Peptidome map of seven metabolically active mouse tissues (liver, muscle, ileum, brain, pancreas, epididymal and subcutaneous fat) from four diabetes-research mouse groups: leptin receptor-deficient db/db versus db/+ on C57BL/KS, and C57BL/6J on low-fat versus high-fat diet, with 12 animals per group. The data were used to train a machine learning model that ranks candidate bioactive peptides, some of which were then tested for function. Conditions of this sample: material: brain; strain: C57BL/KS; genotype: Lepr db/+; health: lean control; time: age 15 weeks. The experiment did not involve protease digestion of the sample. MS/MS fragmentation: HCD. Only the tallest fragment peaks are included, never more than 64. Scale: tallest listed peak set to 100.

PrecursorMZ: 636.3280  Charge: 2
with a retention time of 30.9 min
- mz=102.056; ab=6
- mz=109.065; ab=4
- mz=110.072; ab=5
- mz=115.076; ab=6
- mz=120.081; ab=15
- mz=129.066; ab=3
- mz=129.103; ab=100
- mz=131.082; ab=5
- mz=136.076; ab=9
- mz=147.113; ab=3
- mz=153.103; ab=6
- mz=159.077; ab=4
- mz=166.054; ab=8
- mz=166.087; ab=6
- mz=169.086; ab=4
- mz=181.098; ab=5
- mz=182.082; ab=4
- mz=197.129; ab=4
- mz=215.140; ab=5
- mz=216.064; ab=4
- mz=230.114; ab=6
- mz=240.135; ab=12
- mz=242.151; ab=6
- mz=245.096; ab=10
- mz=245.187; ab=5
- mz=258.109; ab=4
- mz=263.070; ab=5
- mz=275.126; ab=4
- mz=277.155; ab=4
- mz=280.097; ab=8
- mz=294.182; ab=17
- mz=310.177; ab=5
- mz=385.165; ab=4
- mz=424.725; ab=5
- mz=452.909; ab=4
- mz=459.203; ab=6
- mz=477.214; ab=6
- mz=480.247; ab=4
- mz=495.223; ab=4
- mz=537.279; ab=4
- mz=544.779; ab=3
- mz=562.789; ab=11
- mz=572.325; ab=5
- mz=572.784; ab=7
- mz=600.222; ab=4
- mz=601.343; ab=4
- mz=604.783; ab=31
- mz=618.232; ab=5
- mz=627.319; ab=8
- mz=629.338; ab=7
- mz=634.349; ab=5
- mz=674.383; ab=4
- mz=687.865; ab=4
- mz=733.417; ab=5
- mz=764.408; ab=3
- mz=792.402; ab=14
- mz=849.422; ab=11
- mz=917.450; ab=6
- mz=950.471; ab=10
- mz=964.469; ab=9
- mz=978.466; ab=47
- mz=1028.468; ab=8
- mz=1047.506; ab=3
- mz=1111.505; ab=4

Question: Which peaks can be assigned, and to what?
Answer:
  166.087 y1
  294.182 y2
  480.247 y4
  159.077 b2
  629.338 b7
  792.402 b8
  849.422 b9
  978.466 b10
  277.155 y2-NH3
  544.779 b11-H2O^2
  131.082 a2
  601.343 a7
  764.408 a8
  950.471 a10
  627.319 p-H2O^2
  102.056 E immonium
  120.081 F immonium
  136.076 Y immonium

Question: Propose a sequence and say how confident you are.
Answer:
1) GTGGRSIYGEKF - 99%

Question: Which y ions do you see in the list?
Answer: y1, y2 and y4.